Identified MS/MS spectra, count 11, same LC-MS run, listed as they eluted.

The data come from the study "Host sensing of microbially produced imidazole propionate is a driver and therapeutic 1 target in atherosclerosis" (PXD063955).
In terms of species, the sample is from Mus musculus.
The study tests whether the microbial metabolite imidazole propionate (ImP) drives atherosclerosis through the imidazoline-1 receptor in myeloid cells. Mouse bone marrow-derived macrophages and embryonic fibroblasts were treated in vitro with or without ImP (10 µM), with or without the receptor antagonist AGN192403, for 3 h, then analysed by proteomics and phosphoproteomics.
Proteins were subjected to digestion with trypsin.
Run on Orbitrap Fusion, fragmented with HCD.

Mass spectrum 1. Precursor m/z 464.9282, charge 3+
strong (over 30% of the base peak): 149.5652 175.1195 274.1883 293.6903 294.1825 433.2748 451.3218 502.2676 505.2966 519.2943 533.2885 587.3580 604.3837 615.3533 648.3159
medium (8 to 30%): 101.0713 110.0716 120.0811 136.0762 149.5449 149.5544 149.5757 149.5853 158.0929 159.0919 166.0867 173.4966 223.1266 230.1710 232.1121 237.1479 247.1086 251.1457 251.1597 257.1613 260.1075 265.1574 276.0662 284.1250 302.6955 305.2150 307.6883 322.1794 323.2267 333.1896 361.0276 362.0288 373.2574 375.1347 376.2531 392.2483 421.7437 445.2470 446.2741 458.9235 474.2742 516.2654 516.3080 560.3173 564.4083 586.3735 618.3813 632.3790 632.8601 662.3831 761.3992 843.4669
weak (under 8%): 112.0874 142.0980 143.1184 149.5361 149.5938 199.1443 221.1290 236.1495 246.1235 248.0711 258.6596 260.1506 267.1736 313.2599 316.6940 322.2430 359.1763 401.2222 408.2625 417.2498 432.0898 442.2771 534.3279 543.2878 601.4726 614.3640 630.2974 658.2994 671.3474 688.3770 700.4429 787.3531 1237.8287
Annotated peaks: y1 +R 175.12, y3 +SA 333.19, y4 +I 446.27, y5 +N 560.32, y6 +Q 688.38, b1 +(+304.21)-A 376.25, b2 +E 505.30, b3 +L 618.38, y1-NH3 158.09, y5-NH3 543.29, y6-NH3 671.35, imm. Q 101.07, imm. R-NH3 112.09, cleaved tag 305.22
Best match: (+304.21)-AELSQNISAR [90%]
Monoisotopic mass: 1391.7693 Da

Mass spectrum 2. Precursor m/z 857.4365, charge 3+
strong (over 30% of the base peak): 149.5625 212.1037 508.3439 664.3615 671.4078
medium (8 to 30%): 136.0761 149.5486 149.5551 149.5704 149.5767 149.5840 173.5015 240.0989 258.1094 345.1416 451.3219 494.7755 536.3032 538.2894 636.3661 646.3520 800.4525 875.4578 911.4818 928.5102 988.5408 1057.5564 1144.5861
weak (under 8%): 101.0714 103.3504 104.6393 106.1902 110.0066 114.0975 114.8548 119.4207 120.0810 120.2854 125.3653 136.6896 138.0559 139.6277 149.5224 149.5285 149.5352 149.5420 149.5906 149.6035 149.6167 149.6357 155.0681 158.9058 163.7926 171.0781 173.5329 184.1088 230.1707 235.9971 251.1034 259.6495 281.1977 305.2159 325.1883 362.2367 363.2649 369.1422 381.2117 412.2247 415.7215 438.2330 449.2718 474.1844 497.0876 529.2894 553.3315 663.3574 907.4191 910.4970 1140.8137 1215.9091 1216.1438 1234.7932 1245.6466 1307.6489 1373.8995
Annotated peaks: y1 +K(+304.21) 451.32, y2 +G 508.34, y3 +Y 671.41, y4 +E 800.45, y5 +Q 928.51, y6 +E 1057.56, y7 +S 1144.59, y8 +Y 1307.65, b1 +(+304.21)-G 362.24, b2 +S 449.27, b3 +S 536.30, b4 +Q 664.36, b6 +PN 875.46, b7 +L 988.54, y5-H2O 910.50, y5-NH3 911.48, b4-H2O 646.35, b10-H2O 1245.65, a4 636.37, int PN-CO 184.11, int PN 212.10, int EQ-H2O 240.10, int SY 251.10, int EQ 258.11, int PNL 325.19, int SEQ 345.14, int SEQE 474.18, imm. Q 101.07, imm. Y 136.08, cleaved tag 305.22
Best match: (+304.21)-GSSQPNLSTSYSEQEYGK(+304.21) [99%]
Monoisotopic mass: 2569.2793 Da

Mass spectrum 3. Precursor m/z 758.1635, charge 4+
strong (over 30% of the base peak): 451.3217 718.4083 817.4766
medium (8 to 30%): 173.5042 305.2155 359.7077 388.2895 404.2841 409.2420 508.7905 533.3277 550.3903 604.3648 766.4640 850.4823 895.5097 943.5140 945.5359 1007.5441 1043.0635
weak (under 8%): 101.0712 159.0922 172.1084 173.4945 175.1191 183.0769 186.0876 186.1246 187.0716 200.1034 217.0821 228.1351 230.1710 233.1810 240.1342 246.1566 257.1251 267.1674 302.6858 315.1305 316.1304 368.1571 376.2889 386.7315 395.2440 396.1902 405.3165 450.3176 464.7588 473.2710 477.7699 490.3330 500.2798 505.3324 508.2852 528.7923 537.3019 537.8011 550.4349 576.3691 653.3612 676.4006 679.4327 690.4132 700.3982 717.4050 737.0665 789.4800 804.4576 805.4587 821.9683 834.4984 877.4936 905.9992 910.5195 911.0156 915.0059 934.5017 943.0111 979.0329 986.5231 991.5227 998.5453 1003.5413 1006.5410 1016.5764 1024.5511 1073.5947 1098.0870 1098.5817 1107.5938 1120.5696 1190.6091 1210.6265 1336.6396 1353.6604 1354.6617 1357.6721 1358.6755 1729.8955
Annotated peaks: y1 +K(+304.21) 451.32, y2 +V 550.39, y3 +E 679.43, y4 +S 766.46, y5 +E 895.51, y6 +E 1024.55, y7 +W 1210.63, y8++ +K(+304.21) 821.97, y9++ +G 850.48, y10++ +E 915.01, y11++ +G 943.51, y12++ +A 979.03, y13++ +G 1007.54, y14++ +A 1043.06, b1 +(+304.21)-V 404.28, b2 +E 533.33, b3 +A 604.36, b4 +N 718.41, b5 +V 817.48, b6 +Q 945.54, b7 +A 1016.58, b8 +G 1073.59, b13++ 910.52, y5-H2O 877.49, y6-H2O 1006.54, y10-H2O++ 906.00, y11-H2O++ 934.50, y15-H2O++ 1098.09, y15-NH3++ 1098.58, b4-H2O 700.40, a1 376.29, a2 505.33, a3 576.37, a4 690.41, a5 789.48, int QA-CO 172.11, int AN 186.09, int GE 187.07, int QA 200.10, int ES 217.08, int VQ 228.14, int QAG 257.13, int EAN 315.13, int WE 316.13, int GK(+304.21) 490.33, int GEGK(+304.21) 676.40, int EGK(+304.21)W 805.46, imm. Q 101.07, imm. W 159.09, cleaved tag 305.22, b13++ 13C 911.02
Best match: (+304.21)-VEANVQAGAGEGK(+304.21)WEESEVK(+304.21) [99%]
Monoisotopic mass: 3028.6287 Da

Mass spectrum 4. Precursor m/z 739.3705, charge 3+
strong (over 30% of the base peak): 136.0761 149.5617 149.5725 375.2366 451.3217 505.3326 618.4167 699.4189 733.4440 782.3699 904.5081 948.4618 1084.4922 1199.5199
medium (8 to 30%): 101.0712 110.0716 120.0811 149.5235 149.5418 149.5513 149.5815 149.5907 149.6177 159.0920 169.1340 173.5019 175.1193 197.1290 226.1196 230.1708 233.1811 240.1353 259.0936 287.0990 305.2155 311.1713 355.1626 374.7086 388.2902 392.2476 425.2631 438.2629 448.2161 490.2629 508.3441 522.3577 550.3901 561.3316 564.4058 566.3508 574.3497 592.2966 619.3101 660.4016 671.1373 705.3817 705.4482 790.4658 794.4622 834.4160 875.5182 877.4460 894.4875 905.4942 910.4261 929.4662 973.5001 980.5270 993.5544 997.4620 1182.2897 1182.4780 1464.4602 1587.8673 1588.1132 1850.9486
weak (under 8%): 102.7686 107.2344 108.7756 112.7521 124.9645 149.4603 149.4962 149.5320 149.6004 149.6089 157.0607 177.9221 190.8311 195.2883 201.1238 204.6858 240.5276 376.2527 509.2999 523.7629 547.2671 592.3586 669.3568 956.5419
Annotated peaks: y1 +R 175.12, y3 +SL 375.24, y4 +D 490.26, y5 +E 619.31, y6 +Y 782.37, y7 +Q 910.43, y8 +S 997.46, y9 +S 1084.49, y10 +D 1199.52, b1 +(+304.21)-S 392.25, b2 +L 505.33, b3 +L 618.42, b4 +D 733.44, b5 +G 790.47, b6 +N 904.51, a4 705.45, int DGN 287.10, imm. Q 101.07, imm. Y 136.08, cleaved tag 305.22
Best match: (+304.21)-SLLDGNIDSSQYEDSLR [99%]
Monoisotopic mass: 2215.0929 Da

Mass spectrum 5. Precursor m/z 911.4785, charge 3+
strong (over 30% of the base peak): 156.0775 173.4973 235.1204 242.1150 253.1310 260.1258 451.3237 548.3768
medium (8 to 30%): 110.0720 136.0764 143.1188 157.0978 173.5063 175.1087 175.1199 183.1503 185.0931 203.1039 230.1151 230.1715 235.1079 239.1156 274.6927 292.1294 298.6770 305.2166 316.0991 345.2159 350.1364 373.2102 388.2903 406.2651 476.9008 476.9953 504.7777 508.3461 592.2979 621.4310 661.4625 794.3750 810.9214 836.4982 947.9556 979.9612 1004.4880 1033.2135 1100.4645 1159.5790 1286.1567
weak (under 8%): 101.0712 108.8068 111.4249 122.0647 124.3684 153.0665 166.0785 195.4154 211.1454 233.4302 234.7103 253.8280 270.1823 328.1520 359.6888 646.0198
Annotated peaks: y1 +K(+304.21) 451.32, y2 +P 548.38, y2++ 274.69, y3 +L 661.46, b4 836.50, b6++ +GD 504.78, b14++ 979.96, cleaved tag 305.22
Best match: (+304.21)-RFLDGDEM(+15.99)TLADC(+57.02)NLLPK(+304.21) [90%]
Monoisotopic mass: 2731.4170 Da

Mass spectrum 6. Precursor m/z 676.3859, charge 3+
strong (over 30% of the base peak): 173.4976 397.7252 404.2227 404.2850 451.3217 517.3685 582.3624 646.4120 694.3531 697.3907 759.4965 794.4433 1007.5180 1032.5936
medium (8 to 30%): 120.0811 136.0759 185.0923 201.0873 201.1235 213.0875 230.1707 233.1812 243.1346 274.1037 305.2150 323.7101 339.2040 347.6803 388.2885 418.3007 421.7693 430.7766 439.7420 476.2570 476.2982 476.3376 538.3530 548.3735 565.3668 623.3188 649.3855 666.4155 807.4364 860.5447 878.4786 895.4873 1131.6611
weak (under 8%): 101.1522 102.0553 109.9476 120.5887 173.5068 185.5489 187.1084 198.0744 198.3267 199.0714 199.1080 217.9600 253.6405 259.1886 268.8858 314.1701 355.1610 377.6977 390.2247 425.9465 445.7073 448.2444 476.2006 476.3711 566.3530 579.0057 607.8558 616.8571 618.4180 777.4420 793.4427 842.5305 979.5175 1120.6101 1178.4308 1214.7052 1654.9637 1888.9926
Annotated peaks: y1 +K(+304.21) 451.32, y2 +S 538.35, y3 +Q 666.42, b3 +(+304.21)-SC(+57.02)A 623.32, b4 +A 694.35, b5 +I 807.44, b6 +A 878.48, b7 +E 1007.52, b8 +L 1120.61, y3-NH3 649.39, y4-NH3 777.44, y7-H2O 1131.66, a7 979.52, int IAE 314.17, imm. E 102.06, cleaved tag 305.22
Best match: (+304.21)-SC(+57.02)AAIAELLQQSK(+304.21) [99%]
Monoisotopic mass: 2026.1378 Da
Further peaks fit a co-eluting peptide: (+304.21)-VIELTGDVTPDMK(+304.21) [z=3] - b2 517.37, y2 582.36, b3 646.41, y3 697.39, b4 759.50, y4 794.44, b5 860.54, y5 895.49, b7 1032.59

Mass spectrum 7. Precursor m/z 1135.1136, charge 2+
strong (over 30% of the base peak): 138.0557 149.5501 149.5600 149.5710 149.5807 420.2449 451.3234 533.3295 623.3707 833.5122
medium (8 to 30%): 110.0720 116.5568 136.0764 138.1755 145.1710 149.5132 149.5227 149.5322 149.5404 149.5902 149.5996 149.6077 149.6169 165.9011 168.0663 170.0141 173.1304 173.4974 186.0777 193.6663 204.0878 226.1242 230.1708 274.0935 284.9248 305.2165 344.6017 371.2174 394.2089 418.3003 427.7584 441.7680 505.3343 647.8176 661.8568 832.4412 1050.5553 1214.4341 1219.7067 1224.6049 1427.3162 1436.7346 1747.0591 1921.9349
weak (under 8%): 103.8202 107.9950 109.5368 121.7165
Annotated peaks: y1 +K(+304.21) 451.32, y3 +GD 623.37, y5 +PL 833.51, b1 +(+304.21)-D 420.24, b2 +I 533.33, b5 +PSD 832.44, b7 +AF 1050.56, b11 1436.73, a2 505.33, cleaved tag 305.22
Best match: (+304.21)-DIPSDAFTGLDPLGDK(+304.21) [90%]
Monoisotopic mass: 2268.2135 Da

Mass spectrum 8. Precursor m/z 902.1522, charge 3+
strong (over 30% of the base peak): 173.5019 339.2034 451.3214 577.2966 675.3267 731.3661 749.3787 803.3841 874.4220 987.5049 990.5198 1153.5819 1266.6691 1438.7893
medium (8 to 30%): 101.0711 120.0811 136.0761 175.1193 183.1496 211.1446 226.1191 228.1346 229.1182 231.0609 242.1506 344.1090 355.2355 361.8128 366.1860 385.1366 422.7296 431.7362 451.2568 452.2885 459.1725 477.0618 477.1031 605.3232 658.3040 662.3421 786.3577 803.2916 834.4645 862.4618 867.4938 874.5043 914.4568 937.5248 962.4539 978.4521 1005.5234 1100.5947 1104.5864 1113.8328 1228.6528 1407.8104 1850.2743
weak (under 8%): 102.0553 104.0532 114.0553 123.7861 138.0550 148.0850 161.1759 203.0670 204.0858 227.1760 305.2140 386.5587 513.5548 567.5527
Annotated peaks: y1 +R 175.12, y6 675.33, y7 +Q 803.38, y8 +A 874.42, y9 +L 987.50, y10 +L 1100.59, y11 +Q 1228.65, y13 +PI 1438.79, b3 +(+304.21)-NAD 605.32, b4 +G 662.34, b5 +S 749.38, b6 +I 862.46, b7 +Q 990.52, b8 +Y 1153.58, b9 +L 1266.67, y6-NH3 658.30, y7-NH3 786.36, b5-H2O 731.37, a6 834.46, int LP-CO 183.15, int LP 211.14, int QP 226.12, int LL 227.18, int IQ 242.15, int PIQ 339.20, int IQL 355.24, int LPIQ 452.29, imm. Q 101.07, imm. Y 136.08, cleaved tag 305.21
Best match: (+304.21)-NADGSIQYLPIQLLAQPTAAC(+57.02)R [99%]
Monoisotopic mass: 2703.4339 Da

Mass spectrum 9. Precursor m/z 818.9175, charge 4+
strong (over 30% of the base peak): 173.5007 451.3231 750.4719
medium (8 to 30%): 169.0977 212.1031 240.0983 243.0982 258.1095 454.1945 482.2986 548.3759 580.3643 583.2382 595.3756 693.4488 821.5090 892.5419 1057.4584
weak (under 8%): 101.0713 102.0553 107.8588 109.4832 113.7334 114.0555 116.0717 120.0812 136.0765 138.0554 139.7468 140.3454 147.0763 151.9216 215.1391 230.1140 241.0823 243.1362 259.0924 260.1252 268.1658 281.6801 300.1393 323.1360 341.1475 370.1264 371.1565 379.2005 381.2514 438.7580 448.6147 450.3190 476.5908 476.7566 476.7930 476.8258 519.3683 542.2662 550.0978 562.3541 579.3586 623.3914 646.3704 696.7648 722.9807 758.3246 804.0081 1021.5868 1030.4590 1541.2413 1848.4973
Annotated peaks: y1 +K(+304.21) 451.32, y2 +E 580.36, y3 +L 693.45, y4 +G 750.47, y5 +A 821.51, y6 +A 892.54, y7 +E 1021.59, b1 +(+42.01)-A 114.06, b2 +E 243.10, b3 +Q 371.16, y2-H2O 562.35, y2-H2O++ 281.68, b4-H2O 454.19, b5-H2O 583.24, int PAV 268.17, int PAM 300.14, int PAVI 381.25, int PAVIT 482.30, int PAMLE 542.27, imm. Q 101.07, imm. E 102.06
Best match: (+42.01)-AEQTEPAVITPAMLEEEEQLEAAGLEK(+304.21) [90%]
Monoisotopic mass: 3271.6342 Da

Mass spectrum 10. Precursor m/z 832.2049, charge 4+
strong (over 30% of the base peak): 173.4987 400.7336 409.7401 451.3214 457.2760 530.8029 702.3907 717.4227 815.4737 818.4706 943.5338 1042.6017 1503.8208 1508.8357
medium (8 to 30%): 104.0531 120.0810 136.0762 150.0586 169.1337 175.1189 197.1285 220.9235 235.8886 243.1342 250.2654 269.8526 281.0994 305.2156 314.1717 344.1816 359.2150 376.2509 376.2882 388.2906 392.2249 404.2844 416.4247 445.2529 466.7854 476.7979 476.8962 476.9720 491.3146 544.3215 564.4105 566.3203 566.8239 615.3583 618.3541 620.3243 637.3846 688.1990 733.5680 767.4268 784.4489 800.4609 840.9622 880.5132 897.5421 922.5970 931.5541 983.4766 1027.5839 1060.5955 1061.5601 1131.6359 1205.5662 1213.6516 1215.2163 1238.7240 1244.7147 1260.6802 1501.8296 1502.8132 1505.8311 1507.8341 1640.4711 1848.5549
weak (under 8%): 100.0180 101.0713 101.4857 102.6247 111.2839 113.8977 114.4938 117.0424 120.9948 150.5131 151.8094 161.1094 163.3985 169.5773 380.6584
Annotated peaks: y1 +R 175.12, y4 +QAA 445.25, y5 +V 544.32, y6 +A 615.36, y7 +S 702.39, y8 +L 815.47, y9 +Q 943.53, y10 +V 1042.60, y12 +PV 1238.72, b1 +(+304.21)-A 376.25, b3 +QN 618.35, b4 +V 717.42, b5 +T 818.47, b6 +L 931.55, b7 +E 1060.60, b8 +A 1131.64, b9 +I 1244.71, b5-H2O 800.46, int LEA 314.17, int TLE 344.18, imm. Q 101.07, cleaved tag 305.22
Best match: (+304.21)-AQNVTLEAILQNATSDNPVVQLSAVQAAR [99%]
Monoisotopic mass: 3324.7962 Da
Further peaks fit a co-eluting peptide: (+304.21)-VSFELFADK(+304.21) [z=2] - y1 451.32, b2 491.31, y3 637.38, b4 767.43, y4 784.45, b5 880.51, y5 897.54, b6 1027.58, b8 1213.65, y8 1260.68

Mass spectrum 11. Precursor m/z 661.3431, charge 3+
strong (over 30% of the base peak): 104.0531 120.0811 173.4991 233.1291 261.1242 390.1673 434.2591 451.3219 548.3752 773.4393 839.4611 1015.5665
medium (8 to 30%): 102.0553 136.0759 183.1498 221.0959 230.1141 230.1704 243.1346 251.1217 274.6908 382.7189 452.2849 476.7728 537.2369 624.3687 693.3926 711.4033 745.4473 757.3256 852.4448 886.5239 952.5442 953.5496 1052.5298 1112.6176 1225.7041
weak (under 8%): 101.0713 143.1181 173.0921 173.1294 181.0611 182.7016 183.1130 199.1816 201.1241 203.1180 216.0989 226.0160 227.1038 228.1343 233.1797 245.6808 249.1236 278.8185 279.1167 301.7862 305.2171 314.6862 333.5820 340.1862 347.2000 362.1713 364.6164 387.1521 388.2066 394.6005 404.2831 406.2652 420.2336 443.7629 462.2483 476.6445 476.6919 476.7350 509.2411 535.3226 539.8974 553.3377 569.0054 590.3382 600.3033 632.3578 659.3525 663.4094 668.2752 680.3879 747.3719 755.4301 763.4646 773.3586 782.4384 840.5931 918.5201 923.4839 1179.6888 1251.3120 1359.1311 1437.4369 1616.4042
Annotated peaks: y2 +MA 221.10, y6 757.33, b1 +(+304.21)-E 434.26, b4 +PEL 773.44, b5 +L 886.52, b6 +E 1015.57, b7 +P 1112.62, b8 +I 1225.70, b4-H2O 755.43, a1 406.27, a3 632.36, a4 745.45, int PEL 340.19, int PYE 390.17, int PYEF 537.24, int PIPYE 600.30, int PYEFM 668.28, int PIPYEF 747.37, imm. E 102.06, imm. M 104.05, imm. F 120.08, imm. Y 136.08, cleaved tag 305.22
Best match: (+304.21)-EPELLEPIPYEFMA [99%]
Monoisotopic mass: 1981.0079 Da